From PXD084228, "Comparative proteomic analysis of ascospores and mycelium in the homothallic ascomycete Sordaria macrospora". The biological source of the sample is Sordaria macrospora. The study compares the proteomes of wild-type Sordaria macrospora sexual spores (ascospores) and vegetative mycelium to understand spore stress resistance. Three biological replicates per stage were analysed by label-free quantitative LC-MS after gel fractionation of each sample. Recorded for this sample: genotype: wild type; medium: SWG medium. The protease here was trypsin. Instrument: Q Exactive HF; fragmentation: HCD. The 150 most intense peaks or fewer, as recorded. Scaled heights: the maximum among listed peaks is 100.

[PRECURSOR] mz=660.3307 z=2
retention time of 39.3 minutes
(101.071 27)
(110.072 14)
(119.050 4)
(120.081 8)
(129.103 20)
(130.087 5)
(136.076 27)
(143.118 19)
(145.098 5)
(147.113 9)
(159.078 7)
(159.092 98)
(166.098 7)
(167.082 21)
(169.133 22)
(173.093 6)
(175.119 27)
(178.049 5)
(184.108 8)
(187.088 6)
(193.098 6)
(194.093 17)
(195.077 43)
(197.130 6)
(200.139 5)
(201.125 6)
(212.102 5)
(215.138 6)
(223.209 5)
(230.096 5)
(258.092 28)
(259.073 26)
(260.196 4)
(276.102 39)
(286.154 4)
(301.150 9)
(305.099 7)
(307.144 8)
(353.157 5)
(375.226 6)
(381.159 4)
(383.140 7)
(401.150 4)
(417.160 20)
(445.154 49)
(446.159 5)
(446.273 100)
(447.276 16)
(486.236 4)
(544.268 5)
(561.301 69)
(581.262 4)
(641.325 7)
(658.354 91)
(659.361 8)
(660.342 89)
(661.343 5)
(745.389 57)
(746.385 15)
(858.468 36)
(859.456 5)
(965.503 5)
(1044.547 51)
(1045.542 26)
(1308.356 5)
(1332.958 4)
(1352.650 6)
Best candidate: QM(+15.99)WLSPN(+0.98)GTIR
Conf.: 98%
Protein's organism: Sordaria macrospora; Measured neutral mass: 1318.647 Da
Peak assignments: 175.12 (y1 +R), 446.27 (y4 +GTI), 561.30 (y5 +N(+0.98)), 658.35 (y6 +P), 745.39 (y7 +S), 858.47 (y8 +L), 1044.55 (y9 +W), 276.10 (b2 +QM(+15.99)), 544.27 (y5-NH3), 641.33 (y6-NH3), 212.10 (b2-CH4SO), 258.09 (b2-H2O), 259.07 (b2-NH3), 445.15 (b3-NH3), 101.07 (a1), 159.08 (int(GT)), 197.13 (int(TI-H2O)), 201.13 (int(LS)), 215.14 (int(TI)), 159.09 (immonium W), 446.16 (b3-NH3 iso1), 447.28 (y4 iso1), 659.36 (y6 iso1), 1045.54 (y9 iso1)